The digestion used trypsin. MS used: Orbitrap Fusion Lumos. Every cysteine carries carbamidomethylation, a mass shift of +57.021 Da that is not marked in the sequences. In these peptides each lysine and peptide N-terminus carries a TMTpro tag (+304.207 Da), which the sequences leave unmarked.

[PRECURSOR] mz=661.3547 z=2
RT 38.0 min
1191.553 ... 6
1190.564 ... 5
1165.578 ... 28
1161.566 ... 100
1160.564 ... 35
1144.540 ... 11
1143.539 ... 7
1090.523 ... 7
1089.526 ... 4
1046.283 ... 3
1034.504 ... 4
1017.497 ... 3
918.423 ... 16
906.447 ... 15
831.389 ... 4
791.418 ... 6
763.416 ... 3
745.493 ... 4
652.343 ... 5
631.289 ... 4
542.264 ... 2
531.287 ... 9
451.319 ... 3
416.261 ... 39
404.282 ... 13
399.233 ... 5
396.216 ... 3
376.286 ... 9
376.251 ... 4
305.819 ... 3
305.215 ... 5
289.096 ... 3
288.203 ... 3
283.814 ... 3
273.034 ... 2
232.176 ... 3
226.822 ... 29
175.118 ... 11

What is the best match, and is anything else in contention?
VSGNEDQLR (99%)

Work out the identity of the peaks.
[(416.26, "y3"), (918.42, "y8"), (906.45, "b6"), (404.28, "b1"), (175.12, "y1"), (376.29, "a1"), (531.29, "y4"), (791.42, "b5"), (399.23, "y3-17"), (305.22, "intact tag"), (652.34, "precursor-18(2+)"), (831.39, "y7"), (1034.50, "b7"), (288.20, "y2")]

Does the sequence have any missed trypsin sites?
None present.

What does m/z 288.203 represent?
m/z 288.203 is identified as y2, representing the last 2 residues (LR), charge 1+.

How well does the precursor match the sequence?
The calculated m/z comes out at 661.3552, for an error of -0.7 ppm.